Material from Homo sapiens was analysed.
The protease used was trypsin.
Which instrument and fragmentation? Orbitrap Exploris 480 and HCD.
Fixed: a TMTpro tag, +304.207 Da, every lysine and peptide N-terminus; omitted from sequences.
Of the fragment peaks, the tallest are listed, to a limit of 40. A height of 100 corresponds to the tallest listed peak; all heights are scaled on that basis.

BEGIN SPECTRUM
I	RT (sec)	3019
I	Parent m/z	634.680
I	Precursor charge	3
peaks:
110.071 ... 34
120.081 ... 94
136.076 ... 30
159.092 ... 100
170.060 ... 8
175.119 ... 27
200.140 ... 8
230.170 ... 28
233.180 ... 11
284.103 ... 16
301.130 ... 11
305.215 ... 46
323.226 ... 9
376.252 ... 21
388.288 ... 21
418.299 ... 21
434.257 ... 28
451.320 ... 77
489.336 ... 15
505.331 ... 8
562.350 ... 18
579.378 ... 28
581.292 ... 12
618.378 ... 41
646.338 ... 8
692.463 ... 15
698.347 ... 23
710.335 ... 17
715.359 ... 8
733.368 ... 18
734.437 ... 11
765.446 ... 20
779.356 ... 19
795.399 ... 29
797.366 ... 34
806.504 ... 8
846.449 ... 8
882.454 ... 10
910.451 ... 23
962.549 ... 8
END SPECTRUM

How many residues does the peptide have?
The peptide is 10 residues long.

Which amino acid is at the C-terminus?
It is lysine (K).

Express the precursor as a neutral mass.
1901.018 Da, from (m/z − 1.00728) × 3.

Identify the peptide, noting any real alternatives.
EM[Oxidation]ESIWNLQK (confidence 99%)

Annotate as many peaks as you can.
W immonium 159.092 | y1 451.320 | intact tag 305.215 | b4 797.366 | y2 579.378 | b1 434.257 | b5 910.451 | b4-H2O 779.356 | b4-CH4SO 733.368 | y2-NH3 562.350 | b3 710.335 | y3 692.463 | b2 581.292 | a5 882.454 | b3-CH4SO 646.338 | y4 806.504 | b5-CH4SO 846.449

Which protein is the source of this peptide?
FMR1-interacting protein NUFIP2 (NUFIP2, Q7Z417), residues 668 to 677.

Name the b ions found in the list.
b1, b2, b3, b4 and b5.

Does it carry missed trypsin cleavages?
No missed sites.

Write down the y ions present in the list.
y1, y2, y3 and y4.